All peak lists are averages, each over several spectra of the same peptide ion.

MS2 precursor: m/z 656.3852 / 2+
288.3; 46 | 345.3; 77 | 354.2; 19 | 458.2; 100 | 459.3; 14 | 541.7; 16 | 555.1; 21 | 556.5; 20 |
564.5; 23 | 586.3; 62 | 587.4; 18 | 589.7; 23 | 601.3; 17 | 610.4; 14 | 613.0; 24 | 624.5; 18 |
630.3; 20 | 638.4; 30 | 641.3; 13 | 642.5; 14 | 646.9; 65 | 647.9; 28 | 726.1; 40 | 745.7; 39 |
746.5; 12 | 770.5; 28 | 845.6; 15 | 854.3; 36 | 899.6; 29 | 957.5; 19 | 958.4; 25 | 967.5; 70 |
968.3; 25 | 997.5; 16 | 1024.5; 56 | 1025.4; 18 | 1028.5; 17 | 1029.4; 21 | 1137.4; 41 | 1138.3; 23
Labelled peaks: 288.3 (y2 +IR) | 345.3 (y3 +G) | 458.2 (y4 +L) | 586.3 (y5 +Q) | 770.5 (y7 +LA) | 899.6 (y8 +E) | 1028.5 (y9 +E) | 564.5 (y10 2+ +V) | 726.1 (b7) | 854.3 (b8 +Q) | 967.5 (b9 +L) | 1024.5 (b10 +G) | 1137.4 (b11 +I) | 646.9 (precursor-H2O 2+) | 459.3 (y4 iso1) | 587.4 (y5 iso1) | 1025.4 (b10 iso1) | 1138.3 (b11 iso1)
Interpretation: IAVEELAQLGIR
Confidence in the match: near certain, 99%
Mods: none; Bond coverage: 9 of 11; From protein: Uridine phosphorylase (udp, P12758); Protein positions: 76-87; Protein's organism: Escherichia coli

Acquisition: The sample is from Escherichia coli. Tandem mass spectra were obtained by CID. MS2 resolution: low (0.5 m/z tolerance).